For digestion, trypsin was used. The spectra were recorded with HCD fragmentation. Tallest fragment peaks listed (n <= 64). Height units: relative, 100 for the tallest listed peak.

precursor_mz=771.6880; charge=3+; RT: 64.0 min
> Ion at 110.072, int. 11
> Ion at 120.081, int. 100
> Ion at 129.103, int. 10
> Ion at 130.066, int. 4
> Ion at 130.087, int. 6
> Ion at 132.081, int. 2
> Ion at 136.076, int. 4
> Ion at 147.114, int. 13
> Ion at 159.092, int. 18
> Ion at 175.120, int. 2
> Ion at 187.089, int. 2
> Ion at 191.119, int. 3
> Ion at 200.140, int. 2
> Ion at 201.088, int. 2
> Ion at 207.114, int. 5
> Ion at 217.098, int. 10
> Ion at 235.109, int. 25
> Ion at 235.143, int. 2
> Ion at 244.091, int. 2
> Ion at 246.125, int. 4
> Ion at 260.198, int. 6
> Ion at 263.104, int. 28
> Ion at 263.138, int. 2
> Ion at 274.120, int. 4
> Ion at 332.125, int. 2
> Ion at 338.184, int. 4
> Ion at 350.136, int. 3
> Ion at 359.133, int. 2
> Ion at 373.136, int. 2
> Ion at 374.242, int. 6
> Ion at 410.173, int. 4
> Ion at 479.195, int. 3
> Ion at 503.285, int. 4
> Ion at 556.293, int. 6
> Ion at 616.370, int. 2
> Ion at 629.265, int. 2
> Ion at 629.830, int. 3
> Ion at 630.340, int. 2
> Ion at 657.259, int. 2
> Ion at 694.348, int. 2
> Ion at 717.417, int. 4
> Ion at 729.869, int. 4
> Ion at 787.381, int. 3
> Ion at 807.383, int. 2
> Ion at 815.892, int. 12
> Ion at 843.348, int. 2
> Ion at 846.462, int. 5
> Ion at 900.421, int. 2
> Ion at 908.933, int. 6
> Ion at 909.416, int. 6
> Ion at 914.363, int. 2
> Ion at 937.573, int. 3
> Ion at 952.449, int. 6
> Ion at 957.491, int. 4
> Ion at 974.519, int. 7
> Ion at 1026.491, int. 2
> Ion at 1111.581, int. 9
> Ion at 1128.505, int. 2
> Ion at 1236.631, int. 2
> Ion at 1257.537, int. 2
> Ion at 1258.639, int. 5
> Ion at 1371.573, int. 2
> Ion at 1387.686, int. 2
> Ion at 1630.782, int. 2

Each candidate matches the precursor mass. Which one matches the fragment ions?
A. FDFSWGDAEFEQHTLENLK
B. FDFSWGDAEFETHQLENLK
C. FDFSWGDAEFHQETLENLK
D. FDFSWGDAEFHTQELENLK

Pick C, FDFSWGDAEFHQETLENLK.

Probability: 99%
Annotation: H immonium = 110.07, F immonium = 120.08, y1-H2O+ = 129.10, y1-NH3+ = 130.09, y1+ = 147.11, W immonium = 159.09, internal-AE = 201.09, a2+ = 235.11, internal-SW-CO = 246.13, y2+ = 260.20, b2+ = 263.10, internal-SW = 274.12, internal-DFS-H2O = 332.13, internal-DFS = 350.14, internal-GDAE = 373.14, y3+ = 374.24, b3+ = 410.17, b4-H2O+ = 479.20, y4+ = 503.29, y9++ = 556.29, y5+ = 616.37, y10++ = 629.83, y11++ = 694.35, y6+ = 717.42, y12++ = 729.87, y13++ = 787.38, y14-NH3++ = 807.38, y14++ = 815.89, y7+ = 846.46, y15-NH3++ = 900.42, y15++ = 908.93, y16++ = 952.45, y8-NH3+ = 957.49, y8+ = 974.52, y9+ = 1111.58, y10+ = 1258.64, y11+ = 1387.69, y14+ = 1630.78